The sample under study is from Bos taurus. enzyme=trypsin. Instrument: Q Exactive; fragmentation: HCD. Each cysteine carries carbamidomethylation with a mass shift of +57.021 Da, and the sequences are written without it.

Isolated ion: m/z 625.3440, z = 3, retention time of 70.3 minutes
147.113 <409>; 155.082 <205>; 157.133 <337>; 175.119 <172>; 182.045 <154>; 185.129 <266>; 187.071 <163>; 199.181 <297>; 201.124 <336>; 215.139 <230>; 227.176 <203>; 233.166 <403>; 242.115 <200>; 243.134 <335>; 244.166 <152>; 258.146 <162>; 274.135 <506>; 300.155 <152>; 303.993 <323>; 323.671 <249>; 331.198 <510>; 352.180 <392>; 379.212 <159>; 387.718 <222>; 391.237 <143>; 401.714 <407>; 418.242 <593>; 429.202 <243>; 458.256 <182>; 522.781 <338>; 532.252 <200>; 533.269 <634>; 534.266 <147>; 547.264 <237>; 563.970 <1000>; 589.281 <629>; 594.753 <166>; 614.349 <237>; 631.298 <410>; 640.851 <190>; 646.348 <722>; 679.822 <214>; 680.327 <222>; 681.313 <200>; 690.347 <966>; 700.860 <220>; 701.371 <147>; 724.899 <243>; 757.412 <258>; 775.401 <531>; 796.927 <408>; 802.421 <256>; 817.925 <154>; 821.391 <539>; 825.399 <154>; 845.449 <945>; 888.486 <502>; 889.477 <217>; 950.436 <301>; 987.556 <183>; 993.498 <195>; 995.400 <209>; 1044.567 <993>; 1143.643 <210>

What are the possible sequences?
LAPGSPAHVGVLELDGVSR 99%

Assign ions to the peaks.
| m/z | ion |
|---|---|
| 157.133 | a2 |
| 175.119 | y1 |
| 185.129 | b2 |
| 242.115 | PGS internal |
| 418.242 | y4 |
| 522.781 | y10++ |
| 533.269 | y5 |
| 547.264 | PGSPAH internal |
| 563.970 | y17+++ |
| 640.851 | y12++ |
| 646.348 | y6 |
| 724.899 | y14++ |
| 757.412 | b16++ |
| 775.401 | y7 |
| 796.927 | y16++ |
| 845.449 | y17++ |
| 888.486 | y8 |
| 987.556 | y9 |
| 1044.567 | y10 |
| 1143.643 | y11 |